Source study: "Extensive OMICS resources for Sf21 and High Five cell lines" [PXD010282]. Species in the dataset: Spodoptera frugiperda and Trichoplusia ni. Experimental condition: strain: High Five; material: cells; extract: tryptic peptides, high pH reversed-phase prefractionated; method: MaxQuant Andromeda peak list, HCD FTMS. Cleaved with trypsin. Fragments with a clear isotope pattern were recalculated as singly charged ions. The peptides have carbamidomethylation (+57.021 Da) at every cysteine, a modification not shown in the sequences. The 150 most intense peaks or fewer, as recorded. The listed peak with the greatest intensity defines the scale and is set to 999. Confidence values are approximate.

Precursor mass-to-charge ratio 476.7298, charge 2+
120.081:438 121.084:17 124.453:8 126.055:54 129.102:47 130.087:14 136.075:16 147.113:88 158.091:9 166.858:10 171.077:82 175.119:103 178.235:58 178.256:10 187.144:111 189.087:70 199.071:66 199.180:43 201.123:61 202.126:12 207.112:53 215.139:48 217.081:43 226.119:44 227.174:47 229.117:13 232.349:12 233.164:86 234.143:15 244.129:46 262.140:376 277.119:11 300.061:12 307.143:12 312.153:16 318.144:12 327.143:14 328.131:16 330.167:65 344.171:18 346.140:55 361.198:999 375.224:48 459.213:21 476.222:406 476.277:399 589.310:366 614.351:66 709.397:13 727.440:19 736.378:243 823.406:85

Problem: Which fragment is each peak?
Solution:
y1: 175.12
y2: 361.20
y4: 589.31
y5: 736.38
y6: 823.41
b2: 217.08
y1-NH3: 158.09
y2-NH3: 344.17
b2-H2O: 199.07
b3-H2O: 346.14
a2: 189.09
internal LD-CO: 201.12
internal LD: 229.12
imm(F): 120.08
imm(F) isotope: 121.08
internal LD-CO isotope: 202.13

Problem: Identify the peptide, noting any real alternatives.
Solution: ESFLDWR (very strong, 98%)

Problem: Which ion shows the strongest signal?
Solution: The peak at m/z 361.198 belongs to y2, i.e. the last 2 residues (WR), charge 1+.

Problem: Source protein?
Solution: Large subunit GTPase 1 homolog (LOC113501394, A0A7E5WC82, Trichoplusia ni), residues 393 to 399; number of other genes with the same peptide: 1.